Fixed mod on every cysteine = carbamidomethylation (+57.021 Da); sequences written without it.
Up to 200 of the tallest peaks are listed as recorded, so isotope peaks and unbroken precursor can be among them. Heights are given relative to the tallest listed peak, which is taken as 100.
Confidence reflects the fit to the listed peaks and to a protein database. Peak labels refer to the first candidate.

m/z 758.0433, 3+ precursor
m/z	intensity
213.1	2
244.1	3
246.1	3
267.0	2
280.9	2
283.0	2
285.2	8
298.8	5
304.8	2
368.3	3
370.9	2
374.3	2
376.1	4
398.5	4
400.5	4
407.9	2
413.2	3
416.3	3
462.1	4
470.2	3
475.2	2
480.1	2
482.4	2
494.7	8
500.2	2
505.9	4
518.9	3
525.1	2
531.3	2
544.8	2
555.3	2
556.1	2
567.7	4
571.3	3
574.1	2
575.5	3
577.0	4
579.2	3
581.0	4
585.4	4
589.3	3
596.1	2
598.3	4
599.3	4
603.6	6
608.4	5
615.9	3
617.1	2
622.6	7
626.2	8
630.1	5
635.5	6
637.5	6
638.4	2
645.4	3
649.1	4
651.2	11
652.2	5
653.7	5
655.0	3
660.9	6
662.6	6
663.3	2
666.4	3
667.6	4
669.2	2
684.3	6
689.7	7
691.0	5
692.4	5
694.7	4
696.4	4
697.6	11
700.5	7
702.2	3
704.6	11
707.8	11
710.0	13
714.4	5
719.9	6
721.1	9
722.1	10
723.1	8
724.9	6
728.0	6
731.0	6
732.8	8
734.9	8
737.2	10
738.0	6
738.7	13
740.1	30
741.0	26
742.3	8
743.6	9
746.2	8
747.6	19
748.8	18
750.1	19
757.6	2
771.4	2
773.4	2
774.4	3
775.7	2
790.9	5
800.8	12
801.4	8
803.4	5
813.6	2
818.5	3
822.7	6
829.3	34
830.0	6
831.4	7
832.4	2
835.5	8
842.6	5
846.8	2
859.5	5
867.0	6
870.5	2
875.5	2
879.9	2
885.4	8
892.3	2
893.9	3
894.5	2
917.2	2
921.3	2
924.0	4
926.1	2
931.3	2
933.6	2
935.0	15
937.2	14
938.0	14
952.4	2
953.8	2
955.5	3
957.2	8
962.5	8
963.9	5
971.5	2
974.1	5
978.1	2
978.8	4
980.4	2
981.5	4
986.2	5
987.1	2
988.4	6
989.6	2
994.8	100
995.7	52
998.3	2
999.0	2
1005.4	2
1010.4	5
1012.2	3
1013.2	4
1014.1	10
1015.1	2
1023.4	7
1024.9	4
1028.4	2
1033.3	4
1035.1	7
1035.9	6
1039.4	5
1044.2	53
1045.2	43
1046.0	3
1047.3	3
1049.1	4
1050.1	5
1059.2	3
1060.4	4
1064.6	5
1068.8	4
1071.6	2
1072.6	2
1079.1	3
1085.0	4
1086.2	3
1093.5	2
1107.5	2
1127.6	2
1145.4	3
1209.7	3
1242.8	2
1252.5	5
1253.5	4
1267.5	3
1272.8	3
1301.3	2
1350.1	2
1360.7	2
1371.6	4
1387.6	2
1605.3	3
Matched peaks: 246.1 y2, 635.5 y5, 722.1 y6, 651.2 y12 2+, 800.8 y15 2+, 829.3 y16 2+, 937.2 y18 2+, 994.8 y19 2+, 1044.2 y20 2+, 285.2 b3, 957.2 b19 2+, 1014.1 b20 2+, 707.8 y13 2+ or b15 2+
Match: NAVDSEGGEITVAAVHSM(+15.99)ELVK (prob. 0.99)
Mods: oxidation on M18 | Formula: C95H158N26O36S | Calculated monoisotopic mass: 2271.1053 Da | Cleavages seen: 10 of 21 | Order taken from the database: N1-A2, S5-E6, G8-I10, T11-H16, M18-E19, V21-K22

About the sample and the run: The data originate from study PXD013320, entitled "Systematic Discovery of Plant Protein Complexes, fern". Sample: Ceratopteris richardii. Protein digestion was performed with trypsin. The mass spectrometer used for acquisition was Orbitrap Fusion. MS2 resolution: low (0.5 m/z tolerance).